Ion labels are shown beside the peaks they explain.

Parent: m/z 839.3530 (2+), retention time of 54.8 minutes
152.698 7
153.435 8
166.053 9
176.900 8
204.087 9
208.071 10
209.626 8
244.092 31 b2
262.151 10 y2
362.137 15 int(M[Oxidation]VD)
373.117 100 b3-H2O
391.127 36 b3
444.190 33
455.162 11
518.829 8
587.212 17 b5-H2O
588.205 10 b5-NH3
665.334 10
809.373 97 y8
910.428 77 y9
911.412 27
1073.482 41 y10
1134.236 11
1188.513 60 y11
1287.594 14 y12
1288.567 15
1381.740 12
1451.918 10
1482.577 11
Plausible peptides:
1. ENM[Oxidation]VDYTGSTSSQSR - near certain, 99%
Molecular formula: C65H104N20O30S | Theoretical neutral mass: 1676.6948 Da | Mass error: -2.0 ppm | Explained intensity: 71% | Backbone bonds with an ion: 7 of 14 | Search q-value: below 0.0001 | Observed mass: 1676.691 Da | Order not shown by the fragments: E1-N2, G8-Q13, S14-R15

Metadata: Derived from Trichoplax sp. H2. The sample: material: whole animals. Enzymatic digestion was performed using trypsin. Spectra were recorded on Q Exactive using HCD fragmentation.